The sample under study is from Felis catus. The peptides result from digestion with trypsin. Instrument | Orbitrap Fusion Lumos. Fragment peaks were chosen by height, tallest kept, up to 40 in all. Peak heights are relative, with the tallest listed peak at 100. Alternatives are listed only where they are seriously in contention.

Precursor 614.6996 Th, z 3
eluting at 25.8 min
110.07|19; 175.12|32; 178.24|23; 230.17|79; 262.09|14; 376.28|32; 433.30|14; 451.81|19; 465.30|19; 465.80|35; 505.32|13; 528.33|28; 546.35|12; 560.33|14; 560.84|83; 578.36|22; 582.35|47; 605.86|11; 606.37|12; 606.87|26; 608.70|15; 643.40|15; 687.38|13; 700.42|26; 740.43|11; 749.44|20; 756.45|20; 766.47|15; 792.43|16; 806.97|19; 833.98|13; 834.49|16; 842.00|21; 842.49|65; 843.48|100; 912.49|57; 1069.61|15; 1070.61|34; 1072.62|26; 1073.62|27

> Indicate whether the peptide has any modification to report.
Yes, the peptide is modified: a TMT 6/10/11-plex tag on the N-terminus and a TMT 6/10/11-plex tag on K3.

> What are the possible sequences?
(+229.16)-TLK(+229.16)EPQGPSTVAR
Certainty: 0.99

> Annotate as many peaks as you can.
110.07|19 unassigned; 175.12|32 y1; 178.24|23 unassigned; 230.17|79 cleaved tag; 262.09|14 unassigned; 376.28|32 unassigned; 433.30|14 unassigned; 451.81|19 unassigned; 465.30|19 unassigned; 465.80|35 b4^2+; 505.32|13 unassigned; 528.33|28 unassigned; 546.35|12 unassigned; 560.33|14 unassigned; 560.84|83 unassigned; 578.36|22 b6^2+; 582.35|47 unassigned; 605.86|11 unassigned; 606.37|12 unassigned; 606.87|26 b7^2+; 608.70|15 prec-H2O^3+; 643.40|15 unassigned; 687.38|13 y7; 700.42|26 unassigned; 740.43|11 b10-H2O^2+; 749.44|20 b10^2+; 756.45|20 unassigned; 766.47|15 unassigned; 792.43|16 unassigned; 806.97|19 unassigned; 833.98|13 unassigned; 834.49|16 b12^2+; 842.00|21 unassigned; 842.49|65 unassigned; 843.48|100 unassigned; 912.49|57 y9; 1069.61|15 unassigned; 1070.61|34 unassigned; 1072.62|26 unassigned; 1073.62|27 unassigned

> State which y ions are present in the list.
y1, y7 and y9.